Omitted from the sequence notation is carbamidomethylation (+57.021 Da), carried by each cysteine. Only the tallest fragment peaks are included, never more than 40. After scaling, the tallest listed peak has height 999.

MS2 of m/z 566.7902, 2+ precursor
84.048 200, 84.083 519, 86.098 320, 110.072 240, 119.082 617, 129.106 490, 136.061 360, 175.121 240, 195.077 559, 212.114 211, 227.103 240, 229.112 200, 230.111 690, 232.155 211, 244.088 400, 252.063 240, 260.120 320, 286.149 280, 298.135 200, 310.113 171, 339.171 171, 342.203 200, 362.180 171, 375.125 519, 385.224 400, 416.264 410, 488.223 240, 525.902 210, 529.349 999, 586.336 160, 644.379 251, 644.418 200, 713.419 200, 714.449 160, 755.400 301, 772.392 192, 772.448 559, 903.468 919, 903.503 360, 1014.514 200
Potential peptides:
#1 TQMQDIIAGR	secure
Molecular formula: C46H81N15O16S; Bonds covered: 6 of 9; Protein match: PTS system glucose-specific EIICBA component (ptsG, P20166); Organism: Bacillus subtilis; Measured neutral mass: 1131.566 Da; Order taken from the database: T1-Q2, I7-G9
Labelled peaks: 175.121 [y1]; 416.264 [y4]; 529.349 [y5]; 644.379 [y6]; 772.448 [y7]; 903.468 [y8]; 230.111 [b2]; 286.149 [y3-NH3]; 755.400 [y7-NH3]; 1014.514 [y9-NH3]; 342.203 [DII internal]; 488.223 [MQDI internal]; 86.098 [L/I immonium]

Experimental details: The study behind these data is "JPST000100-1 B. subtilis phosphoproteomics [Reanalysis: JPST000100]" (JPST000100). The analysed material came from Bacillus subtilis. Recorded for this sample: extract: phosphopeptide enrichment. The digestion used trypsin. Instrument = TripleTOF 5600.